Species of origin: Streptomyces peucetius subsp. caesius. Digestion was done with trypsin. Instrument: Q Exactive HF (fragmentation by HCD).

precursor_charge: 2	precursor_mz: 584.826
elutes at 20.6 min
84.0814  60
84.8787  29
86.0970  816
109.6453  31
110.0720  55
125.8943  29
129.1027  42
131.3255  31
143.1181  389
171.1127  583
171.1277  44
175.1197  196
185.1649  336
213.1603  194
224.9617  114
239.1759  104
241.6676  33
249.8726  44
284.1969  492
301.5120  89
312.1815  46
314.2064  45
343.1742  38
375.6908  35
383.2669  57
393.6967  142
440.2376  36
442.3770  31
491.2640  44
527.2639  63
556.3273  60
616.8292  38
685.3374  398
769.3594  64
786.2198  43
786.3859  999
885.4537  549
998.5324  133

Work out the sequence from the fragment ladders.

The precursor sits at m/z 584.826 with charge 2+, so the neutral mass is 1167.637 Da.

y ladder (C-terminus first), start = water + proton (19.018):
y1 175.1197: +156.1019 = R
y2 312.1815: +137.0618 = H
y3 440.2376: +128.0561 = Q
y4 527.2639: +87.0263 = S
y6 685.3374: +158.0735 = a mass that would fit A + S, or G + T
y7 786.3859: +101.0485 = T
y8 885.4537: +99.0678 = V
y9 998.5324: +113.0787 = L/I
Spacing between the final y ion and MH+: 170.11 = a mass that would fit A + V, or G + L/I

The b ions, taken from the N-terminus, build up from a proton (1.007):
b2 171.1127: +170.1054 = a mass that would fit A + V, or G + L/I
b3 284.1969: +113.0842 = L/I
b4 383.2669: +99.0700 = V

That gives [170.1054 Da]LVT[158.0735 Da]SQHR; these steps do not settle the rest. Each L may be isoleucine.

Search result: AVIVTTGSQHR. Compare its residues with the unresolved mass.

The gap of 170.1054 is AV, calculated 170.106.
The gap of 158.0735 is TG, calculated 158.069.
Whole peptide: calculated 1167.636 Da, measured 1167.637.

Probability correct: 99%
Annotated peaks:
| m/z | ion |
|---|---|
| 86.0970 | Imm-L/I |
| 110.0720 | Imm-H |
| 143.1181 | a(2) |
| 171.1127 | b(2) |
| 175.1197 | y(1) |
| 185.1649 | VI-CO internal |
| 213.1603 | VI internal |
| 284.1969 | b(3) |
| 312.1815 | y(2) |
| 314.2064 | IVT internal |
| 343.1742 | y(6)^2 |
| 383.2669 | b(4) |
| 393.6967 | y(7)^2 |
| 440.2376 | y(3) |
| 491.2640 | y(9)-NH3^2 |
| 527.2639 | y(4) |
| 685.3374 | y(6) |
| 769.3594 | y(7)-NH3 |
| 786.3859 | y(7) |
| 885.4537 | y(8) |
| 998.5324 | y(9) |